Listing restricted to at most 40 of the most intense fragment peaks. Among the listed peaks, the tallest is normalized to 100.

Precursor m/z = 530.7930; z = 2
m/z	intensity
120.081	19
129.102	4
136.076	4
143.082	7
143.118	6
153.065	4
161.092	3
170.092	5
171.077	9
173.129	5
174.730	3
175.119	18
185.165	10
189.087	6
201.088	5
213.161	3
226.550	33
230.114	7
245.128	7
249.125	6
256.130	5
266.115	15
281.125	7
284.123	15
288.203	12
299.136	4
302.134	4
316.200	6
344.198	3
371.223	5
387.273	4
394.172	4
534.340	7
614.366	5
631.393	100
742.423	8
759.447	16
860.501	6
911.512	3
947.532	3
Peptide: (ac)-ASTQPFVLR
P(correct): 99%
Runners-up: n/a
Modified residues: acetylation on the N-terminus; Theoretical neutral mass: 1059.5713 Da; Error: +0.1 ppm; Matched intensity: 70%; Bonds covered: 8 of 8; Residues the ladder does not order: none
Fragment matches: 175.119: y1, 288.203: y2, 387.273: y3, 534.340: y4, 631.393: y5, 316.200: y5^2, 759.447: y6, 860.501: y7, 947.532: y8, 201.088: b2, 302.134: b3, 614.366: y5-NH3, 742.423: y6-NH3, 284.123: b3-H2O, 161.092: internal ST-CO, 171.077: internal ST-H2O, 185.165: internal VL-CO, 189.087: internal ST, 213.161: internal VL, 230.114: internal TQ, 245.128: internal PF, 344.198: internal PFV, 120.081: F immonium

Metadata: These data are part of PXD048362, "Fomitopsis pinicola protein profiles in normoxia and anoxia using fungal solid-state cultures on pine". The biological source of the sample is Fomitopsis pinicola. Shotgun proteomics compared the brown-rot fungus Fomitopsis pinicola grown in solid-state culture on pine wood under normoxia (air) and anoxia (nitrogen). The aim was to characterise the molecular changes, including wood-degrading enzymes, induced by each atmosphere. Peptides were generated by digestion with trypsin. Acquisition was done on Orbitrap Exploris 480.